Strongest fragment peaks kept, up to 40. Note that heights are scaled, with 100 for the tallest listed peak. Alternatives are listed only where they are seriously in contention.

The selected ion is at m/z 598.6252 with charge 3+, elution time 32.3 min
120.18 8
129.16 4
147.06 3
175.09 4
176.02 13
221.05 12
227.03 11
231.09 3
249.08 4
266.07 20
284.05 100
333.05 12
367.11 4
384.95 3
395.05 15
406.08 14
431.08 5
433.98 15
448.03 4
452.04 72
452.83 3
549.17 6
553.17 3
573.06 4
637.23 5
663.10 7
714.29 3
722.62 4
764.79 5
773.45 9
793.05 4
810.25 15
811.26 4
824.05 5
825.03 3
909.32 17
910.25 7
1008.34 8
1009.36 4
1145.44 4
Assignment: FTTNANHVVFNTDGTR
Assignment confidence: very strong
Modified residues: none
Elemental formula: C77H116N24O26
Calculated mass: 1792.8493 Da
Intensity explained: 37%
Backbone bonds with an ion: 11 of 15
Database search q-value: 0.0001
Peaks accounted for: y1 = 175.09, a2 = 221.05, b2-18 = 231.09, b2 = 249.08, y3 = 333.05, y7(2+) = 406.08, y4-17 = 431.08, b8-18(2+) = 433.98, y4 = 448.03, y5 = 549.17, y10(2+) = 573.06, y6 = 663.10, y14(2+) = 773.45, y7 = 810.25, y7 isotope = 811.26, y15(2+) = 824.05, y8 = 909.32, y8 isotope = 910.25, y9 = 1008.34, y9 isotope = 1009.36, y10 = 1145.44

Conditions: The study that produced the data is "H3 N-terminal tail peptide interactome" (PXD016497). The sample material stems from Xenopus laevis. Experimental condition: material: egg extract; extract: biotinylated H3.3 N-terminal tail peptide pull-down, streptavidin beads. The protease used was trypsin. The measurements used Orbitrap Fusion as the mass spectrometer and HCD for fragmentation. Fragment tolerance: 0.5 m/z.